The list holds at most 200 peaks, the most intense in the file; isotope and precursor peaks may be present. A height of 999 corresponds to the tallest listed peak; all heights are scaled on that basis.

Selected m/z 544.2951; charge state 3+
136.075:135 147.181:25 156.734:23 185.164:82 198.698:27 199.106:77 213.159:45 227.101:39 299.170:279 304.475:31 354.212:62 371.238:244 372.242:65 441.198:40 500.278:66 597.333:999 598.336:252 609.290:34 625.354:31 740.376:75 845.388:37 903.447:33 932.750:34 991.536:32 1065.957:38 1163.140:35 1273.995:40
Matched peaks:
136.075  Y immonium
185.164  a2
199.106  int. PE-CO
213.159  b2
227.101  int. PE
299.170  y5²⁺
354.212  y3-NH3
371.238  y3
372.242  y3 isotope
500.278  y4
597.333  y5
598.336  y5 isotope
740.376  b7-H2O
903.447  b8-H2O
Proposed sequence: LVETLDSYIPEPVR [0.90]
Modifications: none; Error: +1.3 ppm; Share of listed intensity explained: 85%; Backbone bonds with an ion: 4 of 13

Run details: Proteins were digested with trypsin. The fragmentation method was HCD, and the measurements were made on Orbitrap Fusion Lumos.